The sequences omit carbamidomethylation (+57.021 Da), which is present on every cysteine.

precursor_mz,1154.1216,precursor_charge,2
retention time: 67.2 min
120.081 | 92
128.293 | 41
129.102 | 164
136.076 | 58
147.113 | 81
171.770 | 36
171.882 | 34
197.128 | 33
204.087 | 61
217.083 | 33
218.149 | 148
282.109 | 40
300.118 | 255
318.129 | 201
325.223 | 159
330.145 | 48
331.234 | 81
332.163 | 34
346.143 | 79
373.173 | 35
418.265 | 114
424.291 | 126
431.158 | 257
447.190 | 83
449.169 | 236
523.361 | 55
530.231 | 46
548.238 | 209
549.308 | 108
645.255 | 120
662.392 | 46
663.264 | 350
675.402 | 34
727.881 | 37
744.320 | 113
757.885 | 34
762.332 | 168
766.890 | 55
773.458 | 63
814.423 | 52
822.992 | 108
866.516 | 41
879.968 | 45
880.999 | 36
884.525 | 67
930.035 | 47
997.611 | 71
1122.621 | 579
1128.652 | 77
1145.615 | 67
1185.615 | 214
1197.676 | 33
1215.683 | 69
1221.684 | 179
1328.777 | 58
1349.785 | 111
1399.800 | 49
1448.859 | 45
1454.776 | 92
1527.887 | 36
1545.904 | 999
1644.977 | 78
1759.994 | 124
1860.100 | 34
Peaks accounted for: 147.113: y(1); 218.149: y(2); 331.234: y(3); 418.265: y(4); 549.308: y(5); 662.392: y(6); 1122.621: y(10); 1221.684: y(11); 1349.785: y(12); 675.402: y(12)++; 1448.859: y(13); 1545.904: y(14); 773.458: y(14)++; 1644.977: y(15); 822.992: y(15)++; 1759.994: y(16); 930.035: y(17)++; 217.083: b(2); 318.129: b(3); 449.169: b(4); 548.238: b(5); 663.264: b(6); 762.332: b(7); 1185.615: b(11); 766.890: b(14)++; 879.968: b(16)++; 129.102: y(1)-H2O; 1527.887: y(14)-H2O; 300.118: b(3)-H2O; 431.158: b(4)-H2O; 530.231: b(5)-H2O; 645.255: b(6)-H2O; 744.320: b(7)-H2O; 757.885: b(14)-H2O++; 814.423: b(15)-H2O++; 1145.615: parent-NH3++; 197.128: VP internal; 325.223: PVK internal; 332.163: TMV internal; 346.143: MVD internal; 424.291: VPVK internal; 447.190: TMVD internal; 136.076: Y immonium
Best candidate: DTTMVDVPVKVPYSILMSLAK
Confidence: 0.99
Mods: none
Protein's organism: Glycine max

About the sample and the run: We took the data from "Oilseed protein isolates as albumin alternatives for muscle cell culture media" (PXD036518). Cleaved with trypsin. Spectra were acquired by HCD fragmentation; the instrument was Orbitrap Exploris 480.